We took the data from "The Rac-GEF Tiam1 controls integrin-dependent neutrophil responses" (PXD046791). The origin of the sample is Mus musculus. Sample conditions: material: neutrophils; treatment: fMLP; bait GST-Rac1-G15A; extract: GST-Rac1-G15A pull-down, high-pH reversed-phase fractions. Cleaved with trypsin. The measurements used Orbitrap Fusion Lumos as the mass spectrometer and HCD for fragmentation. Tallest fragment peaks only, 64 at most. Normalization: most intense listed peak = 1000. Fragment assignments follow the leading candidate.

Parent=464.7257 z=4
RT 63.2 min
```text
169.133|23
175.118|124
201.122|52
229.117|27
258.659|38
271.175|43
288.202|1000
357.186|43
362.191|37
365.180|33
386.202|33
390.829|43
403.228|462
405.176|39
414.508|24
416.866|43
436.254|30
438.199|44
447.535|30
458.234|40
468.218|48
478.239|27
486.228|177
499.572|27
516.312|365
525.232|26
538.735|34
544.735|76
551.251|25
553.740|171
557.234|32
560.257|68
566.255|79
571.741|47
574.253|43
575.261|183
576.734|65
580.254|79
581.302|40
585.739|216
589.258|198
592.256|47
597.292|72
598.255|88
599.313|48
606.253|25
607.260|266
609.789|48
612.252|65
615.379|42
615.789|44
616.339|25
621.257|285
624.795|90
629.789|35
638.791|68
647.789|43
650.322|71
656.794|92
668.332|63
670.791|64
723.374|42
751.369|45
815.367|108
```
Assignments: 175.118: y1 +R, 288.202: y2 +I, 403.228: y3 +D, 516.312: y4 +L, 258.659: y4^2, 615.379: y5 +V, 357.186: b3 +ERA, 486.228: b4 +E, 599.313: b5 +I, 557.234: b9^2, 585.739: b10^2 +G, 621.257: b11^2 +A, 670.791: b12^2 +V, 271.175: y2-17, 386.202: y3-17, 468.218: b4-18, 581.302: b5-18, 668.332: b6-18, 815.367: b7-18, 576.734: b10-18^2, 612.252: b11-18^2, 458.234: a4, 201.122: internal IS, 229.117: internal LD
Candidates, best first:
1. ERAEISM(ox)LEGAVLDIR and a calcium ion in place of two protons (+37.947 Da), position not fixed by the fragments: 90%
Measured neutral mass: 1854.874 Da